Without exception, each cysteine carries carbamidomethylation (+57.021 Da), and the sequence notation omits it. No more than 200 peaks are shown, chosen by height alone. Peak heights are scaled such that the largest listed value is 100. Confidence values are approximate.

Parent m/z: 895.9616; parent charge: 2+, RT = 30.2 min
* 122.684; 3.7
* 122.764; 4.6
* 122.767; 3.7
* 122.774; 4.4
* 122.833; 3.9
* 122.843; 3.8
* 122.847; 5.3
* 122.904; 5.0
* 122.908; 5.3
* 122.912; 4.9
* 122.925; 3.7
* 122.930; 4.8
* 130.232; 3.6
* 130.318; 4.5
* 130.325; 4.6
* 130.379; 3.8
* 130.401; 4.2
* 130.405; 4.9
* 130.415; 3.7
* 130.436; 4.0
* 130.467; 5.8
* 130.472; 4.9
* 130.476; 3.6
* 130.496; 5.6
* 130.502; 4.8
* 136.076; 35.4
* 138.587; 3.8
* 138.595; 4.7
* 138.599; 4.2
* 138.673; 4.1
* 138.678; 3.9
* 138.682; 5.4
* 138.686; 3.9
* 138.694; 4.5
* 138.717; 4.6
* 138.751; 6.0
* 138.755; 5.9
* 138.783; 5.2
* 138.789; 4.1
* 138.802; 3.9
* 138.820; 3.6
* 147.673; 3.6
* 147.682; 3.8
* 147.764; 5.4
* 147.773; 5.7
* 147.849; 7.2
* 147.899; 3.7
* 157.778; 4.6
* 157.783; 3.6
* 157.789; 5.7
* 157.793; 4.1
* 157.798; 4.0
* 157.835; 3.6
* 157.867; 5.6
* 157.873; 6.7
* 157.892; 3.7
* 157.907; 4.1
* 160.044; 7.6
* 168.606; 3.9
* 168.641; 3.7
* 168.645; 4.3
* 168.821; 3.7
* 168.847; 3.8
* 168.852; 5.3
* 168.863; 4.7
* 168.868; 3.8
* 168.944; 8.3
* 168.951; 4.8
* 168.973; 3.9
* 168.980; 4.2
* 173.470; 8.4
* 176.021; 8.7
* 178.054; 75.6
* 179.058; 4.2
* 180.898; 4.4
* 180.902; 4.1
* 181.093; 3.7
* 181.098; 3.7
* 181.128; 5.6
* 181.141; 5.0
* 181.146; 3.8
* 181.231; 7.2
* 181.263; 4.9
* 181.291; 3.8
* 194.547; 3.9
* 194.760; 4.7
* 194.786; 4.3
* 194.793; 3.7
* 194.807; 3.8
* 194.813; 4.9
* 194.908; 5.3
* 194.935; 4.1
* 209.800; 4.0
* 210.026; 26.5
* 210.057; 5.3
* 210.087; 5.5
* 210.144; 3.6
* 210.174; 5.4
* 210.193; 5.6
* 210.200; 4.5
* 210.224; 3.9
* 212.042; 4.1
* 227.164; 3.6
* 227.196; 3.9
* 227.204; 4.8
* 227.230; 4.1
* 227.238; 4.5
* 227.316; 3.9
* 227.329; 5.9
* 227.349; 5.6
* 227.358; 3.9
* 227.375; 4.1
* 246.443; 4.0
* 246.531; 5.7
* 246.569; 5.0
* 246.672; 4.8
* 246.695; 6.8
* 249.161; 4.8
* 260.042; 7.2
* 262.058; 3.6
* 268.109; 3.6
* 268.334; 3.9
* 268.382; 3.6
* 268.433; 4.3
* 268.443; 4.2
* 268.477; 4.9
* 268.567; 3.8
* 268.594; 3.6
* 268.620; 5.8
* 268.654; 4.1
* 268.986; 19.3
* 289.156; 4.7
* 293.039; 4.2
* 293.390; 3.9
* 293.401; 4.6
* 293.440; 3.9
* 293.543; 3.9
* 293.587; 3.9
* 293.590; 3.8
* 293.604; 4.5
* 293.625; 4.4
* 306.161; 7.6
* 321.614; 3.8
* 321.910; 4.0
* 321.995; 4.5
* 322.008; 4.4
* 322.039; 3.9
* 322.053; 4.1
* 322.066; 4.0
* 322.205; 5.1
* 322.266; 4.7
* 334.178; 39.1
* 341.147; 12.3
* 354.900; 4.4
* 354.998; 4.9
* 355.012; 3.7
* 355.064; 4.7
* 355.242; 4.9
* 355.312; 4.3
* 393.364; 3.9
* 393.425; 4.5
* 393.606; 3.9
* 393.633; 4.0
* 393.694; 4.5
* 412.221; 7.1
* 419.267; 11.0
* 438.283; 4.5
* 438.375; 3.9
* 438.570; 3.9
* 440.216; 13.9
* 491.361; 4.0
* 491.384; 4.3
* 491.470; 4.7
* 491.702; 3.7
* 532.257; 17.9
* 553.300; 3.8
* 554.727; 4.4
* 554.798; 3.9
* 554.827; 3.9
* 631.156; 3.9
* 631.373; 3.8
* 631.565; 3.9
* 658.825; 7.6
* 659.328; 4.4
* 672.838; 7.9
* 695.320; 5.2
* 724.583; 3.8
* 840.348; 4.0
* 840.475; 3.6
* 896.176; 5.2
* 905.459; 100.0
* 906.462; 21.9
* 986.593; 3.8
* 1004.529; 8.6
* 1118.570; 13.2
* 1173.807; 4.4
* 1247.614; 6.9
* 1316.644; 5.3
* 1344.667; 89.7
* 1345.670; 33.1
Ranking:
1. IGYLPENVPLYPEMR [very strong]
Calculated mass: 1789.9073 Da | Precursor error: +0.8 ppm | Explained intensity: 30% | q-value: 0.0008 | Protein: Putative ABC-type transport system (ATPase component) (KsCSTR_20420, Q1Q2T1) | Location: 76-90 | Organism: Kuenenia stuttgartiensis | Precursor neutral mass: 1789.909 Da | Specificity: one end was not made by the enzyme | Residues whose order the peaks leave open: I1-Y3, P9-L10, P12-E13, M14-R15
Labelled peaks:
- y2, 306.161
- y4, 532.257
- y5, 695.320
- y7, 905.459
- y8, 1004.529
- y9, 1118.570
- y10, 1247.614
- y11, 1344.667
- y11++, 672.838
- b3, 334.178
- int PEN, 341.147
- int PENV, 440.216
- Imm-Y, 136.076
- y7 isotope, 906.462
- y11 isotope, 1345.670

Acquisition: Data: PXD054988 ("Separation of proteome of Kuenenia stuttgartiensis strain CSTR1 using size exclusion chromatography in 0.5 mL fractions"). Species of origin: Candidatus Kuenenia stuttgartensis. The protein sample was treated with trypsin for digestion. These are HCD spectra acquired on Orbitrap Fusion.